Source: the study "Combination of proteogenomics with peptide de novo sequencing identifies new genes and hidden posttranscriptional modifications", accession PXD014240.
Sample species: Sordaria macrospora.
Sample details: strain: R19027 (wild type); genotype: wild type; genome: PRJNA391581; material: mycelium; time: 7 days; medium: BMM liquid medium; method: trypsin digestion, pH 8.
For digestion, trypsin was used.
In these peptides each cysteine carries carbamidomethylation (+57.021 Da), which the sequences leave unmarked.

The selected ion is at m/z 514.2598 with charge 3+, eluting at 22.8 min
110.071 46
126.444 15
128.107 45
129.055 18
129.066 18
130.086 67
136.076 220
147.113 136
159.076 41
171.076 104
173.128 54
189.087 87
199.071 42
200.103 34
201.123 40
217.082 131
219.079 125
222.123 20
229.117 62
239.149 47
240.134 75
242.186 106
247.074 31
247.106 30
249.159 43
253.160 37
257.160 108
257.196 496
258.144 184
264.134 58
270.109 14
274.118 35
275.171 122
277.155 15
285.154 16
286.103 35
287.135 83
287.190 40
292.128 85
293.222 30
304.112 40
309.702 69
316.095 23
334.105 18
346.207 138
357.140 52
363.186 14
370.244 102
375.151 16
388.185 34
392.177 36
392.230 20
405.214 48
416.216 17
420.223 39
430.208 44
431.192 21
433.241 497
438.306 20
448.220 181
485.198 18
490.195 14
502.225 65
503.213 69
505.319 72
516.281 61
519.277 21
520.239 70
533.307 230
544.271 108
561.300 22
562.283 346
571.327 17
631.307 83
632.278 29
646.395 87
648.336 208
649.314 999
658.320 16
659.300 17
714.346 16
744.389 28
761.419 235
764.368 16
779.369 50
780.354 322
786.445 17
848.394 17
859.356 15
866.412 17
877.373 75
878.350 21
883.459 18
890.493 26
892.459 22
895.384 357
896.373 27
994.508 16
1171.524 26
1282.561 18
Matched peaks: y(1) (147.113); y(2) (275.171); y(3) (346.207); y(4) (433.241); y(5) (562.283); y(6) (649.314); y(7) (780.354); y(8) (895.384); y(10) (1171.524); y(12)++ (714.346); b(2) (242.186); b(3) (370.244); b(4) (533.307); b(5) (646.395); b(6) (761.419); b(7) (892.459); y(1)-NH3 (130.086); y(2)-H2O (257.160); y(2)-NH3 (258.144); y(4)-NH3 (416.216); y(5)-H2O (544.271); y(6)-H2O (631.307); y(8)-H2O (877.373); y(8)-NH3 (878.350); y(11)-NH3 (1282.561); b(4)-NH3 (516.281); b(6)-NH3 (744.389); int SA (159.076); int SE-CO (189.087); int SE-H2O (199.071); int AQ (200.103); int ID-CO (201.123); int SE (217.082); int MS (219.079); int ID (229.117); int DM (247.074); int YI-CO (249.159); int QY-CO (264.134); int YI (277.155); int SES-H2O (286.103); int SAQ (287.135); int QY (292.128); int SES (304.112); int DMS-H2O (316.095); int DMS (334.105); int SESA (375.151); int QYI (405.214); int KQY (420.223); int QYID (520.239); imm(Y) (136.076)
Putative peptide: IKQYIDMSESAQK
Est. probability: 0.99
Could also be: nothing close
Formula: C66H109N17O23S
Calculated monoisotopic mass: 1539.7603 Da
Matched intensity: 71%
Cleavages seen: 12 of 12
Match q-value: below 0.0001
Protein match: Probable endonuclease LCL3 (SMACR_05033, A0A8S9A2R0)
Location: 458-470
Protein's organism: Sordaria macrospora
Residues whose order the peaks leave open: none